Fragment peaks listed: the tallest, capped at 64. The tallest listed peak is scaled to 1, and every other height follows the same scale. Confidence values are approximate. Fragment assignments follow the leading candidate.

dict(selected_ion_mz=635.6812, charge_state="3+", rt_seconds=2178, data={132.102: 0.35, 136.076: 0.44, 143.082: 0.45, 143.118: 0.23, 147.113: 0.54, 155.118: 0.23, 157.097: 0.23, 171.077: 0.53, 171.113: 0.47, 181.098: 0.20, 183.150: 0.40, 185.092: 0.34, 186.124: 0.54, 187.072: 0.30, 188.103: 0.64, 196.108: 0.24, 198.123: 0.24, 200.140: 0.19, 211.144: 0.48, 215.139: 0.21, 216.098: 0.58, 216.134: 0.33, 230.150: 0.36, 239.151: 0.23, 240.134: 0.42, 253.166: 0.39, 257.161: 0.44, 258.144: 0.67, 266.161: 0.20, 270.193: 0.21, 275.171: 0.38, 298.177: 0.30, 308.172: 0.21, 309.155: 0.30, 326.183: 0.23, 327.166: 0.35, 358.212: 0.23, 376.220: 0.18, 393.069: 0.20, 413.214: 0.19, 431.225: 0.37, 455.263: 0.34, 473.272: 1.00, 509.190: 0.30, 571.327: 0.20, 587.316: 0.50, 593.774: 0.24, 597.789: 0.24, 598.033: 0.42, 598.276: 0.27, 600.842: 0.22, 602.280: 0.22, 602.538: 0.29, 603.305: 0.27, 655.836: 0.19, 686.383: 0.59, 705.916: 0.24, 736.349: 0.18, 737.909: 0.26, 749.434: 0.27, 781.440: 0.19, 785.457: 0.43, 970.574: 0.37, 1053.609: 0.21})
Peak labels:
  147.113 y1
  275.171 y2
  376.220 y3
  473.272 y4
  587.316 y5
  686.383 y6
  785.457 y7
  970.574 y9
  737.909 y13++
  216.098 b2
  431.225 b4
  257.161 y2-H2O
  258.144 y2-NH3
  358.212 y3-H2O
  455.263 y4-H2O
  1053.609 y10-CH4SO
  326.183 b3-H2O
  327.166 b3-NH3
  413.214 b4-H2O
  188.103 a2
  298.177 internal SPL
Possible sequences: {"NTKSPLFM[Oxidation]GKVVNPTQK": "99%"}
Elemental formula: C84H141N23O25S | Calculated mass: 1904.0190 Da | Explained intensity: 41% | Source protein: Alpha-1-antitrypsin (SERPINA1, P01009) | Taxon: Homo sapiens | Stretches of unproven order: N1-T2, K3-S4, P5-M8, G9-K10

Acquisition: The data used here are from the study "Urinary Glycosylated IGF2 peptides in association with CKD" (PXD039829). Sample organism: Homo sapiens. Experimental condition: material: urine; method: CE-MS/MS, Orbitrap Velos, positive mode, HCD. A protease was not used on the sample before the peptides were measured.